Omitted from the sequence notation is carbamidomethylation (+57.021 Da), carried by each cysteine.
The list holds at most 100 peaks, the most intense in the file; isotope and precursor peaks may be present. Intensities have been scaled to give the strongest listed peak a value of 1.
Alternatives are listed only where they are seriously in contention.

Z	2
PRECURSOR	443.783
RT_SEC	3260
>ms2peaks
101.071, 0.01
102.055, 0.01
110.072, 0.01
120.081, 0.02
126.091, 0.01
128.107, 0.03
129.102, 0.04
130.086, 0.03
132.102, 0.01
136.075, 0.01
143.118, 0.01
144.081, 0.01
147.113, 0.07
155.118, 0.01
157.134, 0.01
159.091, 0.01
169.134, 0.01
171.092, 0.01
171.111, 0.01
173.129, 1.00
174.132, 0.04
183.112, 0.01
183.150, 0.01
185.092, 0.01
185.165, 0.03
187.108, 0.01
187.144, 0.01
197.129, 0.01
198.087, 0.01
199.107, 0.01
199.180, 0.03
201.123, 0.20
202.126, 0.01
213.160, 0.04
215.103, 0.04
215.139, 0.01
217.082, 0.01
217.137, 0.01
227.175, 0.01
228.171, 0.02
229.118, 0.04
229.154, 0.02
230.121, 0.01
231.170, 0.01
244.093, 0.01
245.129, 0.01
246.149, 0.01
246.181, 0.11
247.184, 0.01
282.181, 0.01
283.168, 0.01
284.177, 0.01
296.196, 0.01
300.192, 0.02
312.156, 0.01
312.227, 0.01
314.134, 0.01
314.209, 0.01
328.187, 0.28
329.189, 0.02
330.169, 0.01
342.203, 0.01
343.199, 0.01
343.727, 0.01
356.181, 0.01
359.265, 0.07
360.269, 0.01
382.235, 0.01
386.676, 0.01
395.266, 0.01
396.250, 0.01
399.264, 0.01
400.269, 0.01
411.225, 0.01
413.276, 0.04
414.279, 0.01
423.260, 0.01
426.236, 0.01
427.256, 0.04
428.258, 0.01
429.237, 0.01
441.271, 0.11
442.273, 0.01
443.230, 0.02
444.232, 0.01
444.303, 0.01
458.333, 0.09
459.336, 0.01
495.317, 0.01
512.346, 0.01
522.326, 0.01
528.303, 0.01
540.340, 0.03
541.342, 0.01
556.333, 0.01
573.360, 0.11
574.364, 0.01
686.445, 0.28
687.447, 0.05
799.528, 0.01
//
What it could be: {"SLLDVLVK": 0.99}
Mods: none
Formula: C41H75N9O12
Calculated monoisotopic mass: 885.5535 Da
Explained intensity: 87%
Bonds covered: 7 of 7
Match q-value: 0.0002
Measured neutral mass: 885.551 Da
Order not fixed by the main ion series: none
Annotated peaks:
173.129 a2+
328.187 LDV internal
686.445 y6+
201.123 b2+
246.181 y2+
441.271 LLDV internal
573.360 y5+
458.333 y4+
147.113 y1+
359.265 y3+
687.447 y6+ iso1
213.160 VL internal
427.256 DVLV internal
215.103 DV internal
129.102 y1-H2O+
174.132 a2+ iso1
229.118 LD internal
130.086 y1-NH3+
185.165 VL-CO internal
199.180 LL-CO internal
329.189 LDV internal iso1
229.154 y2-NH3+
228.171 y2-H2O+
574.364 y5+ iso1
187.108 DV-CO internal
442.273 LLDV internal iso1
459.336 y4+ iso1
312.227 VLV internal
227.175 LL internal
183.112 b2-H2O+
296.196 b3-H2O+
342.203 LLD internal
202.126 b2+ iso1
799.528 y7+
360.269 y3+ iso1
247.184 y2+ iso1
429.237 b4+
428.258 DVLV internal iso1
314.209 b3+
343.727 y6++
411.225 b4-H2O+
556.333 y5-NH3+
230.121 LD internal iso1
528.303 b5+

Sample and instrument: The sample was sourced from Saccharomyces cerevisiae. Conditions of this sample: material: affinity-purified protein complexes from cell lysate; medium: YPD rich medium; time: grown to OD600 1.0; extract: anti-FLAG or IgG bead affinity purification, on-bead trypsin digest. Proteins were subjected to digestion with trypsin. Setup: Q Exactive HF, HCD.